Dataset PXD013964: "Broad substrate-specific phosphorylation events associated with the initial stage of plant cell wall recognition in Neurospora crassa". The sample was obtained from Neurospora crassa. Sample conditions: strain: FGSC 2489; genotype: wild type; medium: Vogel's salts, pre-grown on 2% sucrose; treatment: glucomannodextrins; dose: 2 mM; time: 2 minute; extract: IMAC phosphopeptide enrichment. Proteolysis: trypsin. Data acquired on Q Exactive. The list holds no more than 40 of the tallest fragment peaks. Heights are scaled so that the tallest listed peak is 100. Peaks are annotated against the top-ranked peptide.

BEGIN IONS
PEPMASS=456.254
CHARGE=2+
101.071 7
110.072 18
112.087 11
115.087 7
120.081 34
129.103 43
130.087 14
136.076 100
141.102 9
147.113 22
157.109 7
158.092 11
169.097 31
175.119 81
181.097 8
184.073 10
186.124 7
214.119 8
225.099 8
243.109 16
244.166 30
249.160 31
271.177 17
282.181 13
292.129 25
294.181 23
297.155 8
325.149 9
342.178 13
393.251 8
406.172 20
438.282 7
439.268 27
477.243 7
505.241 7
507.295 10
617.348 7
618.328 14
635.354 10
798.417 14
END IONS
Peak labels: 101.07 (imm. Q), 120.08 (imm. F), 129.10 (y1-H2O), 130.09 (y1-NH3), 136.08 (imm. Y), 147.11 (y1), 249.16 (a2), 294.18 (y2), 342.18 (int. QNV), 393.25 (y3), 406.17 (int. YQN), 505.24 (int. YQNV), 507.30 (y4), 618.33 (b5), 635.35 (y5), 798.42 (y6)
Top hit: IYQNVFK
Confidence: 99%
Modifications: none
Calculated monoisotopic mass: 910.4913 Da
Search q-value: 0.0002
Source protein: Citrate synthase, mitochondrial (cit-1, P34085)
Protein's organism: Neurospora crassa
Precursor neutral mass: 910.493 Da
Order taken from the database: none